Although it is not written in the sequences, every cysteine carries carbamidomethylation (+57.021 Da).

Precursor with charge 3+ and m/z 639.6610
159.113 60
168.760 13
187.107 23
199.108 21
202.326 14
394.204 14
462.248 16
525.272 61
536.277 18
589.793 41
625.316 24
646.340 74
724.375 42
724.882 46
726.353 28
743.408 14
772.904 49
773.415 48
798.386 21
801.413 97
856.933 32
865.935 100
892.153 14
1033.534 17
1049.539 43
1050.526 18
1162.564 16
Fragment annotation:
1049.539	y8
525.272	y8(2+)
589.793	y9(2+) +E
646.340	y10(2+) +L
724.375	y12(2+) +GV
772.904	y13(2+) +P
801.413	y14(2+) +G
865.935	y15(2+) +E
187.107	b2 +SV
856.933	y15-H2O(2+)
159.113	a2
724.882	y12(2+) isotope
Possible identities:
* SVEGPGVLEPSLEEYRR: probable
Formula: C83H133N23O29 | Theoretical neutral mass: 1915.9640 Da | Explained intensity: 69% | Cleavages seen: 7 of 16 | Protein: Family with sequence similarity 171, member A2 (Fam171a2, D3ZT47) | Protein positions: 445-461 | Protein's organism: Rattus norvegicus | Observed mass: 1915.961 Da | Residues whose order the peaks leave open: S1-V2, G6-V7, P10-R17

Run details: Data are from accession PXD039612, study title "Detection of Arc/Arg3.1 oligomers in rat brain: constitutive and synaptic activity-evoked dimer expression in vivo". Source organism: Rattus norvegicus. Digestion: trypsin. Spectra from Orbitrap Exploris 480, fragmentation method HCD.